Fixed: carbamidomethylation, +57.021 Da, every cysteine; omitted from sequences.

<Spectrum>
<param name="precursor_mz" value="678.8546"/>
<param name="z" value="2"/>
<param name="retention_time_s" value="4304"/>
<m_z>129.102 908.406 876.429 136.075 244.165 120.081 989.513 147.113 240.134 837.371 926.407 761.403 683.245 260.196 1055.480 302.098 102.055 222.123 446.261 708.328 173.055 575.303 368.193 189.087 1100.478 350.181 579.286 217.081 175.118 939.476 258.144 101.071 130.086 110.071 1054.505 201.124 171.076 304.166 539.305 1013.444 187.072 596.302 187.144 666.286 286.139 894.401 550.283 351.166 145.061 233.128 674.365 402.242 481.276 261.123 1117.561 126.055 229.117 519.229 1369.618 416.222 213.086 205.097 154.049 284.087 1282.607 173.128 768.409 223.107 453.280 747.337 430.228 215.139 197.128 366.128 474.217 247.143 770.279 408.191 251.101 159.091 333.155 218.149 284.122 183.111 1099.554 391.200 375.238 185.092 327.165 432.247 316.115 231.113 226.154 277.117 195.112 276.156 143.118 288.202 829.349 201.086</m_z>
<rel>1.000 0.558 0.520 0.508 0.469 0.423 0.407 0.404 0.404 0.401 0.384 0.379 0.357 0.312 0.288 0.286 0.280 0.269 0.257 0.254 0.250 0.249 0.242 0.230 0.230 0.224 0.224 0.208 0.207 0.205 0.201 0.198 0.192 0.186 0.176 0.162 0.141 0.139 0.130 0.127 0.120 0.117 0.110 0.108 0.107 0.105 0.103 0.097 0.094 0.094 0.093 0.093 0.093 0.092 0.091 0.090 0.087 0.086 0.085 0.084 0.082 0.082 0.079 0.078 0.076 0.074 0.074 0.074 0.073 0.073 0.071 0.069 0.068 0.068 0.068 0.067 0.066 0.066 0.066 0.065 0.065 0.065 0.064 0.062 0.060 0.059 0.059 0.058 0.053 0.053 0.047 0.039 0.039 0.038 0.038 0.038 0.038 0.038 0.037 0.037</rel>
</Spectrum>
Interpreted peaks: 147.113 y1 +K; 260.196 y2 +L; 446.261 y4 +GE; 575.303 y5 +E; 674.365 y6 +V; 761.403 y7 +S; 876.429 y8 +D; 989.513 y9 +L; 1117.561 y10 +Q; 240.134 b2 +[Gln->pyro-Glu]-QK; 368.193 b3 +Q; 481.276 b4 +L; 596.302 b5 +D; 129.102 y1-H2O; 130.086 y1-NH3; 1099.554 y10-H2O; 550.283 y10-H2O 2+; 222.123 b2-H2O; 223.107 b2-NH3; 350.181 b3-H2O; 351.166 b3-NH3; 453.280 a4; 286.139 int. VEG; 316.115 int. EGE; 101.071 immonium Q; 102.055 immonium E
First choice: [Gln->pyro-Glu]-QKQLDSVEGELK (99%)
Modified residues: cyclisation to pyroglutamate on the N-terminus
Molecular formula: C58H97N15O22
Theoretical neutral mass: 1355.6933 Da
Matched intensity: 38%
From protein: Oligomycin sensitivity conferral protein (MEDL_12134, A0A8S3QNZ0)
Position in protein: 47-58
Taxon: Mytilus edulis
Measured neutral mass: 1355.695 Da
Residues whose order the peaks leave open: Q1-K2, G9-E10

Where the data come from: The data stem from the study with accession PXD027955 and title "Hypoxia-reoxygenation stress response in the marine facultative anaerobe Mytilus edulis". Sample species: Mytilus edulis. Sample details: material: digestive gland mitochondria; extract: phosphoprotein enrichment; treatment: hypoxia-reoxygenation (10 min anoxia, 15 min reoxygenation). Proteolytic enzyme: trypsin. Analysis was carried out on Q Exactive.